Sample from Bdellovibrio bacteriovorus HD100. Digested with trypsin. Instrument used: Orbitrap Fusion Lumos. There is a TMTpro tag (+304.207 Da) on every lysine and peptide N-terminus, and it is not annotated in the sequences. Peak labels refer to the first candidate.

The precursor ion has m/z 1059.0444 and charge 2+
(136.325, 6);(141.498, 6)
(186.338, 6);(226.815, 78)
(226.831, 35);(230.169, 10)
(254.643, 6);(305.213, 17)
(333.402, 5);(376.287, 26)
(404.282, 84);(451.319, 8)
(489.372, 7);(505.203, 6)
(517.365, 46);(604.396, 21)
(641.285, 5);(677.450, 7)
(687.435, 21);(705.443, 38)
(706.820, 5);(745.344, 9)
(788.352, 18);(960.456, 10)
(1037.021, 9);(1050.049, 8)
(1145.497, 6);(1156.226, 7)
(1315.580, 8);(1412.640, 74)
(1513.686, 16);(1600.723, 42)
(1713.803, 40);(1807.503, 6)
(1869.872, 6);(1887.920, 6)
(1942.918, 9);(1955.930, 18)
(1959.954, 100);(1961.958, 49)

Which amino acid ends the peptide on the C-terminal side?
Arginine, R.

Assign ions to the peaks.
mz,ion
305.213,intact tag
376.287,a1
404.282,b1
489.372,a2
505.203,int NNEF
517.365,b2
604.396,b3
641.285,y5
677.450,a4
687.435,b4-H2O
705.443,b4
706.820,y12++
788.352,y6
1315.580,y11
1412.640,y12
1513.686,y13
1600.723,y14
1713.803,y15

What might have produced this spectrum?
VISTPGLNNEFYSSER (near certain, 99%)

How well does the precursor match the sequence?
theoretical_mz=1059.0453; error=-0.9 ppm.

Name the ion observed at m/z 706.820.
Identity of m/z 706.820: y12++ - the last 12 residues (PGLNNEFYSSER), charge 2+.

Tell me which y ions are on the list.
y5, y6, y11, y12, y13, y14 and y15.